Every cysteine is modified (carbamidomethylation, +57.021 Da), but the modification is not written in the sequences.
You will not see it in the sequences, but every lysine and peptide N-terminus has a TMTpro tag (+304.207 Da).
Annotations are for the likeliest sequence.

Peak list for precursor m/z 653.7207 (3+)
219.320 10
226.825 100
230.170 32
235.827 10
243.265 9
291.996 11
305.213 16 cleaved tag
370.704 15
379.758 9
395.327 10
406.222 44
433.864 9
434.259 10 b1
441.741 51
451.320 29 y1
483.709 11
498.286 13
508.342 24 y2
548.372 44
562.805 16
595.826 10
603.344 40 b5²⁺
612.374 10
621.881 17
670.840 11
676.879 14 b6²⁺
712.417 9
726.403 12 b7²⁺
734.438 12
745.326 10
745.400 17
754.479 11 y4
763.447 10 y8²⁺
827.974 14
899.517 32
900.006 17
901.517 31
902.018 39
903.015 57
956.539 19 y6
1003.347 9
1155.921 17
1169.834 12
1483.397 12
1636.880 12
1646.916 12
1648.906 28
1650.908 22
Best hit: EKHSDFVGK
Conf.: firm
Modified residues: only the fixed ones; Monoisotopic mass: 1958.1407 Da; Precursor error: -0.2 ppm; Backbone bonds with an ion: 6 of 8; Protein: Ribosomal protein uS12 methylthiotransferase RimO (rimO, Q6MGT1); Protein positions: 384-392; Species: Bdellovibrio bacteriovorus; Observed mass: 1958.140 Da

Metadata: Sample from Bdellovibrio bacteriovorus HD100. Sample conditions: strain: HD100 and K-12 MG1655; material: cell pellet; genotype: wild type; medium: Ca/HEPES buffer. Proteolytic enzyme: trypsin. Source instrument: Orbitrap Fusion Lumos.